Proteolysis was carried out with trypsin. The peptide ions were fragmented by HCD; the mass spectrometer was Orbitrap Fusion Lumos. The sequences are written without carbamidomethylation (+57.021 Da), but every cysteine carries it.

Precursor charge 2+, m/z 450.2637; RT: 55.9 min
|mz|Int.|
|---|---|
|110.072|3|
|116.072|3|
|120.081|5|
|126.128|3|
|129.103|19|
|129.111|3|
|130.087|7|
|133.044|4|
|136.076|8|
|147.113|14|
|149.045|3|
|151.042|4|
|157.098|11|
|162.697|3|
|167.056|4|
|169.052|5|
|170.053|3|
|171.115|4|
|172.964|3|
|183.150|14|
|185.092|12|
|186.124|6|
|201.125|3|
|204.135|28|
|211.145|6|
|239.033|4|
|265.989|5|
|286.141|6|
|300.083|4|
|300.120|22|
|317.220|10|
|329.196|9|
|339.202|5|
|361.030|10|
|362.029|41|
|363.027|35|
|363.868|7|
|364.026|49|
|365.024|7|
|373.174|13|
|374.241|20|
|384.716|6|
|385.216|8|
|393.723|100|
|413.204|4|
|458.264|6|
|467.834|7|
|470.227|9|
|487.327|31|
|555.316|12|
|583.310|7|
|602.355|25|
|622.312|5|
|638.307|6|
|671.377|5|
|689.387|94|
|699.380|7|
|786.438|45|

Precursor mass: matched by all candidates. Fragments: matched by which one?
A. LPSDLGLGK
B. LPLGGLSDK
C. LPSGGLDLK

A fits best.

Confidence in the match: 99%
What each peak is: 147.11 y1 +K, 204.14 y2 +G, 317.22 y3 +L, 374.24 y4 +G, 487.33 y5 +L, 602.36 y6 +D, 689.39 y7 +S, 786.44 y8 +P, 393.72 y8²⁺, 211.15 b2 +LP, 413.20 b4 +SD, 583.31 b6 +LG, 129.10 y1-H2O, 130.09 y1-NH3, 186.12 y2-H2O, 671.38 y7-H2O, 384.72 y8-H2O²⁺, 183.15 a2, 555.32 a6, 157.10 int(PS-CO), 171.12 int(LG), 185.09 int(PS), 286.14 int(DLG), 300.12 int(PSD), 373.17 int(SDLG), 470.23 int(PSDLG)